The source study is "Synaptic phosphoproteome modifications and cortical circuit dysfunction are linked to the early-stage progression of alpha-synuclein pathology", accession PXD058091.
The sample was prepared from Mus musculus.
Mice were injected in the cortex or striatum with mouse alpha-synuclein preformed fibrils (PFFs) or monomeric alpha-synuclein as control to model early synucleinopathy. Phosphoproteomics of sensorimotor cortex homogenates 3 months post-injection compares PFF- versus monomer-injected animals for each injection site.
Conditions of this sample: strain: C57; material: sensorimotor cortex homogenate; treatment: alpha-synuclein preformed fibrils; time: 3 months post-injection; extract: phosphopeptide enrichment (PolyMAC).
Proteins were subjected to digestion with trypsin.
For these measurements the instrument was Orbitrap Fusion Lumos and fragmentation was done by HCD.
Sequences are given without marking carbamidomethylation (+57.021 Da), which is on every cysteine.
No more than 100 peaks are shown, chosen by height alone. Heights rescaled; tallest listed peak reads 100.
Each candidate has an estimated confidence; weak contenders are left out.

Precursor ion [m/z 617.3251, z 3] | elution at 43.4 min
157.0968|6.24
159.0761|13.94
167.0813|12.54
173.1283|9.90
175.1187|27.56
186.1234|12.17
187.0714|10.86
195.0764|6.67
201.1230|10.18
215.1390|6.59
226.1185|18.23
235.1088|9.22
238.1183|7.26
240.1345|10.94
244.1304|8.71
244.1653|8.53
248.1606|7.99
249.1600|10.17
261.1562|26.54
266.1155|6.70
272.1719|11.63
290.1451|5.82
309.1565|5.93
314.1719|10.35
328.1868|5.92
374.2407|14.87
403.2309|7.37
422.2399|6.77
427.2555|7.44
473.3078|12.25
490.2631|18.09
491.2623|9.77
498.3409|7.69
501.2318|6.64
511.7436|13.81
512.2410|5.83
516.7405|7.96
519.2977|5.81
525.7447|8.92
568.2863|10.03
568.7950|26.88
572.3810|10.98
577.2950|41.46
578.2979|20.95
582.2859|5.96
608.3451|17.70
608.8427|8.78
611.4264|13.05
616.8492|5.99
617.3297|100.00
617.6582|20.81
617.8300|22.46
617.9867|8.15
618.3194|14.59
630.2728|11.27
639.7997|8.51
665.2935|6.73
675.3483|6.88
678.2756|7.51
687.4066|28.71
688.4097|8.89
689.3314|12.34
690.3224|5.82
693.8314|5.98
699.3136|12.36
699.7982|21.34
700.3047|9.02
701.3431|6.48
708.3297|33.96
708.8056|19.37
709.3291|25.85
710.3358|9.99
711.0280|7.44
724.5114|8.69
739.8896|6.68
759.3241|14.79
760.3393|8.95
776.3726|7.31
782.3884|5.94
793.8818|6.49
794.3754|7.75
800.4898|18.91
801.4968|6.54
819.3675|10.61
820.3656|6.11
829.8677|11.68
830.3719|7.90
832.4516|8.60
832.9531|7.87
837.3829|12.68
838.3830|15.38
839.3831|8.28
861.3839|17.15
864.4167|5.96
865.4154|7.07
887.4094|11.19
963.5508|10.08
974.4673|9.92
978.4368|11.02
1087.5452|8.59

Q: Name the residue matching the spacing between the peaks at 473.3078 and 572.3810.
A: With a residue mass of 99.0684, valine (V) matches the gap of 99.0732.

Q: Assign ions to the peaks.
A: y2 (261.1562), y3 (374.2407), y4 (473.3078), y5 (572.3810), y6 (687.4066), y7 (800.4898), y8 (963.5508), y12++ (739.8896), y14++ (832.4516), b2 (187.0714), b5 (501.2318), b6 (630.2728), b7 (759.3241), b8 (887.4094), b9++ (525.7447), b10++ (582.2859), b11++ (639.7997), b12++ (689.3314), y2-NH3 (244.1304), b9-H2O++ (516.7405), a2 (159.0761), internal DVV (314.1719), internal IDV (328.1868), internal IDVV (427.2555), y6 isotope (688.4097), y7 isotope (801.4968), y14++ isotope (832.9531)

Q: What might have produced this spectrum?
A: GEGKEEEKYIDVVINK
Confidence: firm
Not ruled out: none close

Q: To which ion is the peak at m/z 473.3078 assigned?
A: You are looking at y4 at m/z 473.3078, which corresponds to the last 4 residues (VINK), charge 1+.

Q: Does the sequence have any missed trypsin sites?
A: Missed sites: 2, after K4 and K8.

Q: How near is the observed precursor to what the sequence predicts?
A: Theory gives m/z 617.3229; the error is then +3.5 ppm.